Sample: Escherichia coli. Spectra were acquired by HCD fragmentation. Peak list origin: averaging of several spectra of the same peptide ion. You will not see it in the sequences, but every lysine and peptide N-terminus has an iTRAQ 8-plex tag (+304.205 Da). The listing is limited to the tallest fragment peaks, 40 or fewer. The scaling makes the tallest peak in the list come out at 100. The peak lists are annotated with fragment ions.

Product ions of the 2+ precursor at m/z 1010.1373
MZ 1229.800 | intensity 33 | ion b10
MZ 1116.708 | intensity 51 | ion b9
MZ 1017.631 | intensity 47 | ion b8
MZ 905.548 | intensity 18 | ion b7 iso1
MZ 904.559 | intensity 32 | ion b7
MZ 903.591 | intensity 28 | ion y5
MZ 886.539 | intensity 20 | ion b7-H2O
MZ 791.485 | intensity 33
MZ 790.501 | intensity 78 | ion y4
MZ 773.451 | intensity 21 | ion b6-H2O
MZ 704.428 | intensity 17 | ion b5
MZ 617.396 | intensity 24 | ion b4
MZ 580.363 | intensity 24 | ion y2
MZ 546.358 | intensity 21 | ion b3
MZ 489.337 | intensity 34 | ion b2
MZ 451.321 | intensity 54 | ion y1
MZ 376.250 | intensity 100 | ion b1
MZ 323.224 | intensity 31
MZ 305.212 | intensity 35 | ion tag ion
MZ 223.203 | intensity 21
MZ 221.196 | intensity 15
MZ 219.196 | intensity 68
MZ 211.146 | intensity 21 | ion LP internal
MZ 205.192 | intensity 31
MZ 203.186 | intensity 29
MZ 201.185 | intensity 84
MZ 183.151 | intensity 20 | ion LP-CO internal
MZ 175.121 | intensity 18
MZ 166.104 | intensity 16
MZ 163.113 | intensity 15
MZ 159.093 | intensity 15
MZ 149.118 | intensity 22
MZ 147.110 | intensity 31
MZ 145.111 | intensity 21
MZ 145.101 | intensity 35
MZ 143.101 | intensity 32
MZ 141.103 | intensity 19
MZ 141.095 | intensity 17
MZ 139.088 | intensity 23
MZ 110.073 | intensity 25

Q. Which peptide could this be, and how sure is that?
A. ALGASSILVLPIEK - 0.99

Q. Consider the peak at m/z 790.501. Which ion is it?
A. The ion y4 gives the peak at m/z 790.501; it corresponds to the last 4 residues (PIEK), charge 1+.

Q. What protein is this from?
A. ATP phosphoribosyltransferase (hisG, P60757), residues 283 to 296.

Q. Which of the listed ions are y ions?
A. y1, y2, y4 and y5.

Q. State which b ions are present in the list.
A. b1, b2, b3, b4, b5, b7, b8, b9 and b10.